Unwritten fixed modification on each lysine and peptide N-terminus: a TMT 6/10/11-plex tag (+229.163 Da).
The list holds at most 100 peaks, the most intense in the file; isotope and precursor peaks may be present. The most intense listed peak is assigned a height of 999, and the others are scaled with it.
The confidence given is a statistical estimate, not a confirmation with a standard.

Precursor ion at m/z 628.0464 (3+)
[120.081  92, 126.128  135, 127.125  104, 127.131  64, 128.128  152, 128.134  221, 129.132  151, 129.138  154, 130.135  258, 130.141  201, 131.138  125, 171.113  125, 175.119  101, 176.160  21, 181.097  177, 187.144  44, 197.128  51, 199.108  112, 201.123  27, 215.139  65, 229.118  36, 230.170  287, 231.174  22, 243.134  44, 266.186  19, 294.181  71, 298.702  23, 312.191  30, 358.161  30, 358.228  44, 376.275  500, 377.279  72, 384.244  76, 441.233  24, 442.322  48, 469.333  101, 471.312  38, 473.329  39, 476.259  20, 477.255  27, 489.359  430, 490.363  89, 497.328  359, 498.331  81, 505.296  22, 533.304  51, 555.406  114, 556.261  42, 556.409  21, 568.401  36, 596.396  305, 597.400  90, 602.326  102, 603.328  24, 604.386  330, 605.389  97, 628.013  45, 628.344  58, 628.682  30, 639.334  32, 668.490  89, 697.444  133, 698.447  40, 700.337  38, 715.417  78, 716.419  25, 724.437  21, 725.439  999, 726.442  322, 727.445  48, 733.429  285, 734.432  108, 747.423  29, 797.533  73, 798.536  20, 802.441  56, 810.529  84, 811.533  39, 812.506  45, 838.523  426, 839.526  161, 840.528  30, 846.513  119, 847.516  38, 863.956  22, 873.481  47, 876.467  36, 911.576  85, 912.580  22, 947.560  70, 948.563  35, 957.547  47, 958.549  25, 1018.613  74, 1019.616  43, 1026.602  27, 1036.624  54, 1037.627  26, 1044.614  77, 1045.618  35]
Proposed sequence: VGIPELIVQVRHHR
Probability: 98%
Close rivals: none found
Modifications: only the fixed ones; Chemical formula: C82[13C]4H145N26[15N]O20; Precursor error: -4.8 ppm; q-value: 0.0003; Source protein: Anoctamin (ANO8, F7CPA2)
Peak labels: 126.128 tag reporter; 127.125 tag reporter; 127.131 tag reporter; 128.128 tag reporter; 128.134 tag reporter; 129.132 tag reporter; 129.138 tag reporter; 130.135 tag reporter; 130.141 tag reporter; 131.138 tag reporter; 175.119 y_1; 230.170 cleaved tag; 231.174 cleaved tag 13C; 568.401 a_4; 596.396 b_4; 597.400 b_4 13C; 697.444 a_5; 698.447 a_5 13C; 725.439 b_5; 726.442 b_5 13C; 727.445 b_5 13C2; 810.529 a_6; 811.533 a_6 13C; 838.523 b_6; 839.526 b_6 13C; 840.528 b_6 13C2; 1044.614 y_8; 1045.618 y_8 13C

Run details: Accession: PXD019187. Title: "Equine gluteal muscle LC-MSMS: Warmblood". Sample: Equus caballus. Conditions of this sample: strain: Warmblood; material: gluteus medius muscle; mixed groups: myofibrillar myopathy and control horses in one TMT10 set; extract: RIPA buffer protein extract, tryptic peptides. The digest was prepared with trypsin. Mass spectrometer used: Q Exactive HF.